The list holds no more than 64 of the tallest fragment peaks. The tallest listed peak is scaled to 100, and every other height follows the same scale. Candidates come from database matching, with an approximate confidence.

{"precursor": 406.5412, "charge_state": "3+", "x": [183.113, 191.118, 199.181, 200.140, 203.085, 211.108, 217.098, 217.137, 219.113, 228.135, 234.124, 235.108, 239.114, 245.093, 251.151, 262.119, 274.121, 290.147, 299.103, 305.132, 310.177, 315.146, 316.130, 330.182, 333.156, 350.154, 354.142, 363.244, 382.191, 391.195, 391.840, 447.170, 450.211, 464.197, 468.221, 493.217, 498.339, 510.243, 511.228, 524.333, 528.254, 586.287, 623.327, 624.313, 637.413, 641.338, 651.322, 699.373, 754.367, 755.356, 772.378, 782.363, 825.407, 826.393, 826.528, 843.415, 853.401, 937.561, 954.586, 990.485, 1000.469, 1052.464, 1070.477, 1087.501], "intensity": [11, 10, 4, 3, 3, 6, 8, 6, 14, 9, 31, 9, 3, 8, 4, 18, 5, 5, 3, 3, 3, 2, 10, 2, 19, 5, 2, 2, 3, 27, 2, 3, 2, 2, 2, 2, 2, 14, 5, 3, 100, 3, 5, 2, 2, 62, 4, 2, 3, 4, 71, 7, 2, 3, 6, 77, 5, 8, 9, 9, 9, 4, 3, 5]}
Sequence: INFAMIHTDR, probability 0.99
Theoretical neutral mass: 1216.6023 Da; Precursor error: -0.4 ppm; Explained intensity: 77%; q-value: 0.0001; Organism: Saccharomyces cerevisiae; Observed mass: 1216.602 Da
Peak labels:
mz,ion
191.118,internal-FA-CO
200.140,a2
203.085,internal-AM
211.108,b2-NH3
219.113,internal-FA
228.135,b2
234.124,internal-NF-CO
239.114,internal-HT
251.151,internal-IH
262.119,internal-NF
290.147,y2
333.156,internal-NFA
350.154,internal-FAM
354.142,internal-HTD
382.191,internal-MIH
391.195,y3
464.197,internal-NFAM
510.243,y4-H2O
511.228,y4-NH3
528.254,y4
623.327,y5-H2O
624.313,y5-NH3
641.338,y5
754.367,y6-H2O
755.356,y6-NH3
772.378,y6
825.407,y7-H2O
826.393,y7-NH3
843.415,y7
990.485,y8
1087.501,y9-NH3

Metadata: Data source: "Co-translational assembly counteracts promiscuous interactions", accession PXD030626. organism=Saccharomyces cerevisiae. Digestion was done with trypsin. Instrument: Orbitrap Fusion Lumos. The peak lists were processed by MaxQuant, which moves fragments of known charge to their 1+ m/z.